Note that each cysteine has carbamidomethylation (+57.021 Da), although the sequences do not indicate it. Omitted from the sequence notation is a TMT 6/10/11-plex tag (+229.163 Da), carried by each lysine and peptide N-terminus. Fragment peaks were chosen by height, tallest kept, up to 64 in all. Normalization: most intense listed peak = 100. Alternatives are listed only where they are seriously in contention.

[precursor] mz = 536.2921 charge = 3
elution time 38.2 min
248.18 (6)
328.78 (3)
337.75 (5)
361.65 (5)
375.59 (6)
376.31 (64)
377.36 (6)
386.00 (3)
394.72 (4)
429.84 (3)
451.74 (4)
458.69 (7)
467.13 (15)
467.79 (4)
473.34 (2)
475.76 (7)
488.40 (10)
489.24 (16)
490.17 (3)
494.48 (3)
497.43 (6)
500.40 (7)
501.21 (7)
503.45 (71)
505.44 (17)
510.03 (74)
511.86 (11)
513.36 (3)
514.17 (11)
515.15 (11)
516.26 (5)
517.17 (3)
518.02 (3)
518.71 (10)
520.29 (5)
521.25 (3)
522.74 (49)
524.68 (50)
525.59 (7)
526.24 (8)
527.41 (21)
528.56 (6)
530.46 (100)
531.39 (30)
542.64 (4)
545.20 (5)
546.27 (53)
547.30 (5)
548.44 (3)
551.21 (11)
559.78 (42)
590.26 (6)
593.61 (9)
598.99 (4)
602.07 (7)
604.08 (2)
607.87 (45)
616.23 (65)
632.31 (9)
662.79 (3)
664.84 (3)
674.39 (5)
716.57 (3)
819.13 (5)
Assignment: LSDCNNQGLK
Chance of being right: 0.99
Modifications: only the fixed ones | Molecular formula: C61[13C]8H117N17[15N]2O22S | Mass error: -0.4 ppm | Cleavages seen: 7 of 9 | Organism: Mus musculus | Observed mass: 1605.854 Da | Residues whose order the peaks leave open: L1-D3
Ion assignments: y1 (376.31) | y1 M+1 (377.36) | y5²⁺ (394.72) | y6²⁺ (451.74) | b6²⁺ (467.13) | y2 (489.24) | y2 M+1 (490.17) | p-H2O³⁺ (530.46) | b3 (545.20) | y3 (546.27) | y3 M+1 (547.30) | b8²⁺ (559.78) | b9²⁺ (616.23) | y4 (674.39)

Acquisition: The sample derives from Mus musculus. Cleavage enzyme: trypsin. Which fragmentation method? CID. Low-resolution MS/MS; allow 0.5 m/z on fragment masses.